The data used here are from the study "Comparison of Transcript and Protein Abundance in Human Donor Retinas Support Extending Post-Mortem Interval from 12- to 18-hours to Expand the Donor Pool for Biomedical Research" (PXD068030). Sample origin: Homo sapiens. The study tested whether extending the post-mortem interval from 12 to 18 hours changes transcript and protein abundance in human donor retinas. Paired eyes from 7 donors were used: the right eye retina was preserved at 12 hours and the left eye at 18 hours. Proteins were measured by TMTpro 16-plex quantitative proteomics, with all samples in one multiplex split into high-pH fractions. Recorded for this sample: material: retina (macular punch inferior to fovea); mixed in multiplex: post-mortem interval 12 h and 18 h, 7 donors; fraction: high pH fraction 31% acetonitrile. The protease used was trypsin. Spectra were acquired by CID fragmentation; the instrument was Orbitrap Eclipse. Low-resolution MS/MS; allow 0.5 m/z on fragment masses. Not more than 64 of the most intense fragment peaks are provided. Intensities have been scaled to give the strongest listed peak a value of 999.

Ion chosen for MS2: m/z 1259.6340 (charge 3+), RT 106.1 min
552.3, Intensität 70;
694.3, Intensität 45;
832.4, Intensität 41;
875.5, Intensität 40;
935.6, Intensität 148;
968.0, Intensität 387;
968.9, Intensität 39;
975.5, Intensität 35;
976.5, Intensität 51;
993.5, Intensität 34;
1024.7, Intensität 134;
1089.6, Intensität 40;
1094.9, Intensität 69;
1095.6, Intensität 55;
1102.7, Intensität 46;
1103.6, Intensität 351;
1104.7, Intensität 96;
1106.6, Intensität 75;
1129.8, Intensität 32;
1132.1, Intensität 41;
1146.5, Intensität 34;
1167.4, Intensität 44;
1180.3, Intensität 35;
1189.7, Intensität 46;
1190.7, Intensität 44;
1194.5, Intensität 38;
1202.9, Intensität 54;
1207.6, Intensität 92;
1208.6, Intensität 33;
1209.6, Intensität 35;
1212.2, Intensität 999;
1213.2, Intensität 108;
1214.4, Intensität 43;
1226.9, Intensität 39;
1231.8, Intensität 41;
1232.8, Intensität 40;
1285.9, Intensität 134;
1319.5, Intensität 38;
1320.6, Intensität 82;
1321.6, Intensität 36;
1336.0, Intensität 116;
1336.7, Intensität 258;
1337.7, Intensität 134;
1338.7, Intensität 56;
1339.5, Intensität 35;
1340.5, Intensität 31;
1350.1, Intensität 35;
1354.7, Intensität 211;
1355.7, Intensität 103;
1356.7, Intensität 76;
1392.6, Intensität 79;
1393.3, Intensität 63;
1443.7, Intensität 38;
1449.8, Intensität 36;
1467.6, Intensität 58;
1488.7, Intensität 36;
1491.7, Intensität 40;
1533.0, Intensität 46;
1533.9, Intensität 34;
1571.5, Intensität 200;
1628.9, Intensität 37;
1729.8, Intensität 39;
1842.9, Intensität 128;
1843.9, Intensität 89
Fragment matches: 935.6 y6, 1103.6 y8, 552.3 y8^2+, 1231.8 y9, 1491.7 y11, 968.0 y15^2+, 1024.7 y16^2+, 1212.2 y19^2+, 1285.9 y20^2+, 1336.0 y21^2+, 1392.6 y22^2+, 1571.5 y25^2+, 993.5 b9, 1106.6 b10, 1207.6 b11, 1354.7 b12, 1729.8 b15, 1842.9 b16, 975.5 b9-18, 976.5 b9-17, 1089.6 b10-17, 1189.7 b11-18, 1104.7 y8 13C, 1208.6 b11 13C, 1232.8 y9 13C, 1355.7 b12 13C, 1843.9 b16 13C
What it could be:
1. LGSNTYPFLLTFPDYLPC[+57.0215]SVM[+15.9949]LQPAPQDSGK[+304.2071] 90%
Chemical formula: C166[13C]7H263N37[15N]2O51S2
Theoretical neutral mass: 3775.8802 Da
Precursor mass error: -0.0 ppm
Share of listed intensity explained: 65%
Backbone bonds with an ion: 11 of 30
From protein: S-arrestin (SAG, P10523)
Residues: 115-145
Organism: Homo sapiens
Residues whose order the peaks leave open: L1-Y6, P7-L9, P13-Y15, P17-V20, M21-L22, P24-A25, P26-K31